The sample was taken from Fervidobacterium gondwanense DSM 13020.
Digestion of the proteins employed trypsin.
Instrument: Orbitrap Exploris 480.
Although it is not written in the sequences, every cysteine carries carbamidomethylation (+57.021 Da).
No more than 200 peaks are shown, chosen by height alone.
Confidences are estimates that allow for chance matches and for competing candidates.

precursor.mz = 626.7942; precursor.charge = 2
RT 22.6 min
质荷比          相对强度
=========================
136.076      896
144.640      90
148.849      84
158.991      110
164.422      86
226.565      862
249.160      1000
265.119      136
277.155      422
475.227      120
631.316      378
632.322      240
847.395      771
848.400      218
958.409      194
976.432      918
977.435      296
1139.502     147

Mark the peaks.
mz,ion
136.076,imm(Y)
249.160,a2
277.155,b2
475.227,y4
631.316,y6
632.322,y6 M+1
847.395,y8
848.400,y8 M+1
958.409,y9-H2O
976.432,y9
977.435,y9 M+1
1139.502,y10

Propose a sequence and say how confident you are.
  LYESEGVENGR (prob. 99%)

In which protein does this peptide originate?
Carbohydrate ABC transporter substrate-binding protein, CUT1 family (SAMN02745226_00441, A0A1M7S4G9), residues 338 to 348.

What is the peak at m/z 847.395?
Assignment for m/z 847.395: y8, i.e. the last 8 residues (SEGVENGR), charge 1+.

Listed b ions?
b2.